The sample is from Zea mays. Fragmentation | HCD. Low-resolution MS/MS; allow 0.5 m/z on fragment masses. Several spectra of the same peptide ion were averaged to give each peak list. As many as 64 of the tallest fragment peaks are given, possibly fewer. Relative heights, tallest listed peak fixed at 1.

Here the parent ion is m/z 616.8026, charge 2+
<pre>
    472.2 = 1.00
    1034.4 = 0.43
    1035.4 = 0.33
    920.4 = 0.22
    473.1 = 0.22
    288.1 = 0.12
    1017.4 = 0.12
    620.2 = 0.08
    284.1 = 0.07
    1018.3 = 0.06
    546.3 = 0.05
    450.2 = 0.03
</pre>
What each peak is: 472.2 -> y4 | 920.4 -> y8 | 1034.4 -> y9 | 1017.4 -> y9-NH3 | 473.1 -> y4 isotope | 1018.3 -> y9-NH3 isotope | 1035.4 -> y9 isotope
Peptide candidates:
#1 VVNGEDFPPMK - probable
Elemental formula: C55H85N13O17S | Calculated mass: 1231.5907 Da | Matched intensity: 87% | Backbone bonds with an ion: 3 of 10 | Residues whose order the peaks leave open: G4-F7, P8-K11